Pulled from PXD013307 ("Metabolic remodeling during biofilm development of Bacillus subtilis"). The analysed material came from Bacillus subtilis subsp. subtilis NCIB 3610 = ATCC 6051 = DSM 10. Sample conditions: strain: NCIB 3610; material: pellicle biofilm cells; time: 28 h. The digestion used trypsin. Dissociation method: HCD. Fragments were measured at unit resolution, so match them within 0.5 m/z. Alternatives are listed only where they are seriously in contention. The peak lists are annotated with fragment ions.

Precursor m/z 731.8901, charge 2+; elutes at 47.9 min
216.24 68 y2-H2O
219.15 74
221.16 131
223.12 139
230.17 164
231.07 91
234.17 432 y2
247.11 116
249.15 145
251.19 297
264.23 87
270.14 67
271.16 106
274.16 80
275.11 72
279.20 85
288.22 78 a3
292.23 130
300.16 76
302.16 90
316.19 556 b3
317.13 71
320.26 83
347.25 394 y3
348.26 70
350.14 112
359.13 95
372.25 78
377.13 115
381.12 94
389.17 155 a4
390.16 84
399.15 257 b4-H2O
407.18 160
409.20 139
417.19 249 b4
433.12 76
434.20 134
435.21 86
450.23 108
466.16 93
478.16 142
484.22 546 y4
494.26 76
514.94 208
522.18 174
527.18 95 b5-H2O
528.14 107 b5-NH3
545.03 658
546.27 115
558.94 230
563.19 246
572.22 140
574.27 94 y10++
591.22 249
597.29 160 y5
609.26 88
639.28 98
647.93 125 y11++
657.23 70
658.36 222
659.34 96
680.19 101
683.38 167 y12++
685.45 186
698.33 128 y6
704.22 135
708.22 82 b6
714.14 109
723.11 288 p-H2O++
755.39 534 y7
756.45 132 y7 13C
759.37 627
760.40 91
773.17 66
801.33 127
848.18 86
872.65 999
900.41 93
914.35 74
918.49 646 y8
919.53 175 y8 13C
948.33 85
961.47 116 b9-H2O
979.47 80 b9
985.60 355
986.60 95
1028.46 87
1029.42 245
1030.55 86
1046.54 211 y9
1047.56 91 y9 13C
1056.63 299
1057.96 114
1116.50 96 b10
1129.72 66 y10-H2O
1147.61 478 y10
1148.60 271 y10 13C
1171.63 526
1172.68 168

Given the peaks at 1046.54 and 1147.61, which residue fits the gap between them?
A difference of 101.07 is observed; it matches threonine (T), residue mass 101.05.

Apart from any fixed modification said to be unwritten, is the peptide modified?
No.

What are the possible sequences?
#1 PAFTQYGTLHLSK | 0.99

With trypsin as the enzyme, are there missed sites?
No missed sites.

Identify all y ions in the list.
y2, y3, y4, y5, y6, y7, y8, y9, y10, y11 and y12.

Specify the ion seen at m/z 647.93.
m/z 647.93 is labelled y11++, which refers to the last 11 residues (FTQYGTLHLSK), charge 2+.

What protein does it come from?
Uncharacterized NAD(P)H oxidoreductase YrkL (yrkL, P54439), residues 144 to 156.